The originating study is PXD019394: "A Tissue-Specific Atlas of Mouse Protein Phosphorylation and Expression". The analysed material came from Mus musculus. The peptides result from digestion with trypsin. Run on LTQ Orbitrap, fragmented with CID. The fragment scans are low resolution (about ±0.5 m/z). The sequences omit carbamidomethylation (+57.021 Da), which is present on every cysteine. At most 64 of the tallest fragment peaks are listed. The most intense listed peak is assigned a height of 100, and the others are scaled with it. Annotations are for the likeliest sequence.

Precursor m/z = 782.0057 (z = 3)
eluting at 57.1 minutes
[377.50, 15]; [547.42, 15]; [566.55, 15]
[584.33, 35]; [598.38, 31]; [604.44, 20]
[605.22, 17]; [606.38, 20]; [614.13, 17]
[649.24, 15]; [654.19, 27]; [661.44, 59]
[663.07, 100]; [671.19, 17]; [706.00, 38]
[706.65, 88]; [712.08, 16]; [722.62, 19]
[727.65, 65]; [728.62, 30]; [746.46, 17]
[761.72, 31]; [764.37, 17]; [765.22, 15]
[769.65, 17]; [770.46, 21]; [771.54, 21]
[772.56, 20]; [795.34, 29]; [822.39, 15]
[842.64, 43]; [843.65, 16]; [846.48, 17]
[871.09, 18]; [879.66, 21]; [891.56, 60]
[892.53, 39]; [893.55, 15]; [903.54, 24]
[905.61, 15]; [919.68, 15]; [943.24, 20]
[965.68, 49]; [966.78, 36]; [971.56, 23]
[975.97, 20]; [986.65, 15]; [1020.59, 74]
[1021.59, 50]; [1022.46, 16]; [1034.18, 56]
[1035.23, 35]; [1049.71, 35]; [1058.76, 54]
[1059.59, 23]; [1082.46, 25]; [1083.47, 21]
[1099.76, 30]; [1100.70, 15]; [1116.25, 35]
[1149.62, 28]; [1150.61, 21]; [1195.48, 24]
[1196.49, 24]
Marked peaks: y3 = 377.50, y5 = 547.42, b11(2+) = 598.38, y6 = 604.44, y7 = 661.44, b12(2+) = 663.07, b13(2+) = 727.65, b15(2+) = 842.64, y17(2+) = 879.66, y9 = 891.56, y9 isotope = 892.53, y19(2+) = 965.68, y10 = 1020.59, y10 isotope = 1021.59, b20(2+) = 1034.18, y20(2+) = 1058.76, b10 = 1082.46, b10 isotope = 1083.47, b21(2+) = 1099.76, y21(2+) = 1116.25, y11 = 1149.62, y11 isotope = 1150.61, b11 = 1195.48
Candidates:
1. LDWGDDHDGALEEDDGGGLVMK	99%
Modified residues: none
Calculated monoisotopic mass: 2342.9961 Da
Precursor mass error: -0.4 ppm
Share of listed intensity explained: 50%
Cleavages seen: 14 of 21
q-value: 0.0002